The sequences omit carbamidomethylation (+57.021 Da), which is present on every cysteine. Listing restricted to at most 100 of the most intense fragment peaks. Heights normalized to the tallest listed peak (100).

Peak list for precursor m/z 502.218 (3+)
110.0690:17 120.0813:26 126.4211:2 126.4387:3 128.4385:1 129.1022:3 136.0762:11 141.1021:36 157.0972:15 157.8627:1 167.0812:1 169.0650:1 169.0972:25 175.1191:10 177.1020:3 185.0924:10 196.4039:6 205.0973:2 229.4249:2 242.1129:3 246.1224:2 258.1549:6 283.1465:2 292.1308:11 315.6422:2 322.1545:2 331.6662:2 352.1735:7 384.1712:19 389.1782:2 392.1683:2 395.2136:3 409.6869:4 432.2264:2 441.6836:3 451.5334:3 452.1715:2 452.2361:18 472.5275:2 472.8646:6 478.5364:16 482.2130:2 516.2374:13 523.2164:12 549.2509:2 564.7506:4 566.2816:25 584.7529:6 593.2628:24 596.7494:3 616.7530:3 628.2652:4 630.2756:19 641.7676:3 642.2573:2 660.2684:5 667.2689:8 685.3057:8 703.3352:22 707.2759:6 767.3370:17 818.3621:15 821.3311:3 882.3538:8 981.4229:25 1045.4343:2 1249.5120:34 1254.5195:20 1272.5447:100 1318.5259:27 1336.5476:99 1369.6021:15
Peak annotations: {"1272.5447": "y11-CH4SO", "1336.5476": "y11", "141.1021": "a2", "1249.5120": "y10", "1318.5259": "y11-H2O", "120.0813": "imm F", "566.2816": "y5-CH4SO", "169.0972": "b2", "981.4229": "y8-CH4SO", "703.3352": "y6-CH4SO", "630.2756": "y5", "384.1712": "y6 2+", "452.2361": "y4-CH4SO", "110.0690": "imm H", "767.3370": "y6", "478.5364": "y12 3+", "1369.6021": "y12-CH4SO", "157.0972": "int PS-CO", "818.3621": "y7-CH4SO", "516.2374": "y4", "523.2164": "y8 2+", "292.1308": "int SGF", "136.0762": "imm Y", "185.0924": "int PS", "175.1191": "y1", "882.3538": "y7", "667.2689": "int PSGFYD", "352.1735": "y6-CH4SO 2+", "258.1549": "y2-CH4SO", "660.2684": "y11-NH3 2+", "564.7506": "y9-CH4SO 2+", "409.6869": "y7-CH4SO 2+", "596.7494": "y9 2+", "242.1129": "int PSG", "441.6836": "y7 2+", "177.1020": "int GF-CO", "616.7530": "y10-NH3 2+", "395.2136": "y3-CH4SO", "322.1545": "y2", "1045.4343": "y8", "315.6422": "y5 2+", "205.0973": "int GF", "167.0812": "int PS-H2O"}
Matches:
1. APSGFYDHNGHM[+15.9949]R - 0.99
Chemical formula: C64H89N21O20S
Monoisotopic mass: 1503.6313 Da
Matched intensity: 85%
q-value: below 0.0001
Neutral mass: 1503.632 Da
Residues whose order the peaks leave open: G10-H11

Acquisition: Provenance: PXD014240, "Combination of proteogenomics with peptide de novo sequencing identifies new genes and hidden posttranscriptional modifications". Biological source: Sordaria macrospora. Proteins were digested with trypsin.